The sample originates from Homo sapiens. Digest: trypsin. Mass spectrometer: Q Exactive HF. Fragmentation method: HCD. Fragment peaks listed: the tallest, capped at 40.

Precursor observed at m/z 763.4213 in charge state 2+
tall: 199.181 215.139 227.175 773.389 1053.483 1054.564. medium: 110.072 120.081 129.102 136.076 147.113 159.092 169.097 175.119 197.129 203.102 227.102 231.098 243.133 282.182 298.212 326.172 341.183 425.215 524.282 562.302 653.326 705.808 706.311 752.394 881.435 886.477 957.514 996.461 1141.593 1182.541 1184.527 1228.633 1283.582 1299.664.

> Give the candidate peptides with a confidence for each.
LLASSPALPSSGAQAR - 99%

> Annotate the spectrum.
internal-PA 169.097
y1 175.119
a2 199.181
b2 227.175
internal-PAL 282.182
b3 298.212
y12-H2O²⁺ 562.302
y8 773.389
y9 886.477
y10 957.514
y11 1054.564
y12 1141.593
y13 1228.633
y14 1299.664

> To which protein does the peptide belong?
G2 and S phase-expressed protein 1 (GTSE1, Q9NYZ3), residues 183 to 198.

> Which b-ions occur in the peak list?
b2 and b3.